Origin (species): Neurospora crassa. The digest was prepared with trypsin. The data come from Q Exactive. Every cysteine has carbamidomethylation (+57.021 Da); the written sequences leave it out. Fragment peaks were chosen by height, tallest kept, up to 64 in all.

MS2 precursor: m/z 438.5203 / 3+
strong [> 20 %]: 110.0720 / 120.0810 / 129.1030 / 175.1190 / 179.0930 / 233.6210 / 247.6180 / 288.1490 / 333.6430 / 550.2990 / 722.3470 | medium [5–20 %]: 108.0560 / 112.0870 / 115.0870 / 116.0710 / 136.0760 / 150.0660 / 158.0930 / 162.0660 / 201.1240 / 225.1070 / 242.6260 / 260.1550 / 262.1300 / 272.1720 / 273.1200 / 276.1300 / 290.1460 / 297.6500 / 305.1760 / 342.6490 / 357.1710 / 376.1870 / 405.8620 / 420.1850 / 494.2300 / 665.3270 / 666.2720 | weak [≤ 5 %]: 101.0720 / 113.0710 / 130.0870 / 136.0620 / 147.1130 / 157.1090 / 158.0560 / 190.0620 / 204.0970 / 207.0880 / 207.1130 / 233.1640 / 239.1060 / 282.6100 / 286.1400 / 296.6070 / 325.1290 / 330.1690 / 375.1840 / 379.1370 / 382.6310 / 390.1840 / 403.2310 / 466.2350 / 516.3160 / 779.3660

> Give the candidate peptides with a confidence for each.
{"RMS(ph)HGDLFDR": "firm, 99%"}

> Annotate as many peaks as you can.
175.1190 y1+, 110.0720 Imm-H, 333.6430 b6-H3PO4++, 247.6180 b4-H3PO4++, 288.1490 b2+, 550.2990 y4+, 120.0810 Imm-F, 722.3470 y6+, 357.1710 b3-H3PO4+, 290.1460 y2+, 112.0870 Imm-R-NH3, 665.3270 y5+, 276.1300 b5-H3PO4++, 158.0930 y1-NH3+, 666.2720 b6-H3PO4+, 273.1200 y2-NH3+, 405.8620 p-H3PO4+++, 376.1870 int. DLF, 494.2300 b4-H3PO4+, 260.1550 a2+, 420.1850 y3-NH3+, 286.1400 int. GDL, 157.1090 y1-H2O+, 382.6310 b6++, 390.1840 b7-H3PO4++, 296.6070 b4++, 779.3660 b7-H3PO4+